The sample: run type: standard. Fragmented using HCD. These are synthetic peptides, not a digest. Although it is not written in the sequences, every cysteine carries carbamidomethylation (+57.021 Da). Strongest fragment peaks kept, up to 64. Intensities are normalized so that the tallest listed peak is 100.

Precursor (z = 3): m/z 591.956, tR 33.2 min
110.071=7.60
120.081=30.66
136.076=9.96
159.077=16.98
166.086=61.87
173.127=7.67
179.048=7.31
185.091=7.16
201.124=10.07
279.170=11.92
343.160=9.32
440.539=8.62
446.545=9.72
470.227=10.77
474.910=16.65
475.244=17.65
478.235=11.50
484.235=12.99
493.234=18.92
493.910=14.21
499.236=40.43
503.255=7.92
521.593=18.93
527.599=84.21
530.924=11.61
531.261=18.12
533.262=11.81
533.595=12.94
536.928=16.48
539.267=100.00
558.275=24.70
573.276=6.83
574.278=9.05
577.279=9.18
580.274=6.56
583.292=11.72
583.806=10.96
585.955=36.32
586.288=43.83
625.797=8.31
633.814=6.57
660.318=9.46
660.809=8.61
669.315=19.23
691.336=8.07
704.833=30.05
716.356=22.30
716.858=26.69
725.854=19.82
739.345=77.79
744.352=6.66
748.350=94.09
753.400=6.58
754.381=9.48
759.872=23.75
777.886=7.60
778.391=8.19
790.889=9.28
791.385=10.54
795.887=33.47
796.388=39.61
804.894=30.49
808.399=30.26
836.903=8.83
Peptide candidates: {"TGPSGTKDNYHLHSIF": "99%"}
Mods: none | Calculated mass: 1772.8482 Da | Bond coverage: 11 of 15 | Observed mass: 1772.846 Da | Order taken from the database: G5-K7, N9-Y10, H11-L12
Assigned peaks:
110.07,imm H
120.08,imm F
136.08,imm Y
159.08,b2
166.09,y1
173.13,int SI-CO
185.09,int PS
201.12,int SI
279.17,y2
343.16,b4
475.24,int HLHS
503.26,y4
539.27,y14^3+
558.28,y15^3+
573.28,y9^2+
585.96,p-H2O^3+
586.29,p-NH3^3+
704.83,b13^2+
716.36,y12^2+
716.86,y12^2+ isotope
739.35,b14-H2O^2+
744.35,b8
748.35,b14^2+
753.40,y6
759.87,y13^2+
795.89,b15-H2O^2+
796.39,b15-NH3^2+
804.89,b15^2+
808.40,y14^2+
836.90,y15^2+